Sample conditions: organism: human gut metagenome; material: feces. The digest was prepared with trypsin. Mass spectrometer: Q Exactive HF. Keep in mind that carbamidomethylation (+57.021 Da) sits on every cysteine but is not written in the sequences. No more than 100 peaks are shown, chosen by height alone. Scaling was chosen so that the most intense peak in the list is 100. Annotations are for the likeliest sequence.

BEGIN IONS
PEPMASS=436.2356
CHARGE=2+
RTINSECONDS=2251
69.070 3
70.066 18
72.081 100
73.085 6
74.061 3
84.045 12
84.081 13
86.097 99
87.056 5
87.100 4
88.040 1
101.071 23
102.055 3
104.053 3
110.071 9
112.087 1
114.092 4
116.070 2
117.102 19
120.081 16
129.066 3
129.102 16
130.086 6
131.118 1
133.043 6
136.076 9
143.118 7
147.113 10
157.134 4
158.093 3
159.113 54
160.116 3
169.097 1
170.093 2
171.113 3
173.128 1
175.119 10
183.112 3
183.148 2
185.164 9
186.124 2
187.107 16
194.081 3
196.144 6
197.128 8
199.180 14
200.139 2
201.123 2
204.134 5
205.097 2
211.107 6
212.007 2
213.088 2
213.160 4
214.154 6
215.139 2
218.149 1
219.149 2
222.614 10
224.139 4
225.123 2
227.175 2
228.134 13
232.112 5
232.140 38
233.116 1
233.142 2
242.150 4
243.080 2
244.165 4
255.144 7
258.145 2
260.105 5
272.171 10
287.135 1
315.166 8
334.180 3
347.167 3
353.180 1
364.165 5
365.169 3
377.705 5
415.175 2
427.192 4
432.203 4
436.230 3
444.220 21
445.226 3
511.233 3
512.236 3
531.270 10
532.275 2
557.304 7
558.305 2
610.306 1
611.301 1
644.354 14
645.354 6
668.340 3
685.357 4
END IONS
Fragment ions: 70.066: imm. P, 72.081: imm. V, 73.085: imm. V isotope, 84.045: imm. Q-NH3, 86.097: imm. L/I, 87.100: imm. L/I isotope, 88.040: imm. D, 101.071: imm. Q, 112.087: imm. R-NH3, 158.093: y1-NH3, 159.113: a2, 160.116: a2 isotope, 169.097: b2-H2O, 175.119: y1, 187.107: b2, 200.139: int VQ-CO, 213.088: int PD, 214.154: int QL-CO, 222.614: y4++, 228.134: int VQ, 232.140: y2, 233.142: y2 isotope, 242.150: int QL, 315.166: b3, 334.180: y6-H2O++, 347.167: y3, 427.192: y4-NH3, 444.220: y4, 445.226: y4 isotope, 557.304: y5, 558.305: y5 isotope, 668.340: y6-NH3, 685.357: y6
Likeliest peptide: SVQLPDGR
Confidence: almost certain
Monoisotopic mass: 870.4559 Da; Precursor mass error: +0.8 ppm; Backbone bonds with an ion: 6 of 7; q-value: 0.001; Order not fixed by the main ion series: S1-V2